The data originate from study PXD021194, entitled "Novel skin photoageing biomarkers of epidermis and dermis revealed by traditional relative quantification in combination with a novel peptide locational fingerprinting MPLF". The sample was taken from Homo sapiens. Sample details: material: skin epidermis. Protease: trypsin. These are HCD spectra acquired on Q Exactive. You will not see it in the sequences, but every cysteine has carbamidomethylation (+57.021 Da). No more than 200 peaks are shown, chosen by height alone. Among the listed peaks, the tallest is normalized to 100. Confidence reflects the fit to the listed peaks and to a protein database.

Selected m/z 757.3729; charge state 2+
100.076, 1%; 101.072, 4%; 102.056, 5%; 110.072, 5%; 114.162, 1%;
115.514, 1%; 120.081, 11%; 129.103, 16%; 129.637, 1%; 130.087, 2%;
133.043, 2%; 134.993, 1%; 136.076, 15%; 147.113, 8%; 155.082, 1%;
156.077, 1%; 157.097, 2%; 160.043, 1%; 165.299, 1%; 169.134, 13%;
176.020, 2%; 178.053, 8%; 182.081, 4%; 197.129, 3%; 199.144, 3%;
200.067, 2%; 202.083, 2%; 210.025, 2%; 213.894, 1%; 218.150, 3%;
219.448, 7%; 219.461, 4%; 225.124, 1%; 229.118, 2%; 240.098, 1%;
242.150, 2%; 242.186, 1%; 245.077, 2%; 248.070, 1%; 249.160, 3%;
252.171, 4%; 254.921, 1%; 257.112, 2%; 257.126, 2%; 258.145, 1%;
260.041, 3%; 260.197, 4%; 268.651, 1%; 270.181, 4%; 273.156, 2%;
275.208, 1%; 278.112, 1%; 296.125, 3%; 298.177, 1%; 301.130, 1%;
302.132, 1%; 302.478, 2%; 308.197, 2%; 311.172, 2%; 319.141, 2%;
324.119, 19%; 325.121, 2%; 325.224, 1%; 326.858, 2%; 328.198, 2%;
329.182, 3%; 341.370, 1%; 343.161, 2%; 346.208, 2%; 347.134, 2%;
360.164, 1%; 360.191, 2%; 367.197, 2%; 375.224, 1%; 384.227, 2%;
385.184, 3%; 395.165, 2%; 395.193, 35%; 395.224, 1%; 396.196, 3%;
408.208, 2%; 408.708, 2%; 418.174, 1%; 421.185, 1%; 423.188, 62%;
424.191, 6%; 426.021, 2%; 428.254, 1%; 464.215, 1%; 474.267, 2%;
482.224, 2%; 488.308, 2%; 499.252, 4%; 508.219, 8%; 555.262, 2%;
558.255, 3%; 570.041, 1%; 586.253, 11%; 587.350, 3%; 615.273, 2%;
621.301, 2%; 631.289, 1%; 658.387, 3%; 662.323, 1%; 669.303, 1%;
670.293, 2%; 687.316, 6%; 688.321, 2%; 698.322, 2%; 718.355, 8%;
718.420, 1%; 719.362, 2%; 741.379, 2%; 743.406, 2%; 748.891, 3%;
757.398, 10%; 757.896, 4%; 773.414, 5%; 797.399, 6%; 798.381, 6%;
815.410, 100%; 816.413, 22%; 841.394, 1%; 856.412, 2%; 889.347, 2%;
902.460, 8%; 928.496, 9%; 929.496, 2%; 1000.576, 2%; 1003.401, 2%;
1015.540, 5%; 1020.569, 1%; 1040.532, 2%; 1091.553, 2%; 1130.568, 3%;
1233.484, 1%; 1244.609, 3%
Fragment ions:
- y1+ +K, 147.11
- y3+ +CN, 421.19
- y4+ +S, 508.22
- y5+ +I, 621.30
- y6+ +P, 718.36
- y7+ +P, 815.41
- y7++, 408.21
- y8+ +I, 928.50
- y9+ +Y, 1091.55
- b3+ +[-17.0265]-QDP, 324.12
- b4+ +V, 423.19
- b5+ +Y, 586.25
- y1-H2O+, 129.10
- y1-NH3+, 130.09
- y7-H2O+, 797.40
- y7-NH3+, 798.38
- a3+, 296.13
- a4+, 395.19
- a5+, 558.26
- internal PV-CO, 169.13
- internal PV, 197.13
- internal SC, 248.07
- internal PIS, 298.18
- internal IPP, 308.20
- internal PVY, 360.19
- internal PPISC, 555.26
- internal PPISCN, 669.30
- imm(Q), 101.07
- imm(C(cam)), 133.04
- imm(Y), 136.08
- b3+ isotope, 325.12
- a4+ isotope, 396.20
- y7++ isotope, 408.71
- b4+ isotope, 424.19
- y6+ isotope, 719.36
- y7+ isotope, 816.41
- y8+ isotope, 929.50
Candidate: [-17.0265]-QDPVYIPPISCNK
Confidence: 99%
Modified residues: cyclisation to pyroglutamate on the N-terminus | Mass error: +2.0 ppm | Matched intensity: 62% | Backbone bonds with an ion: 9 of 12 | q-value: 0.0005 | Organism: Homo sapiens | Neutral mass: 1512.731 Da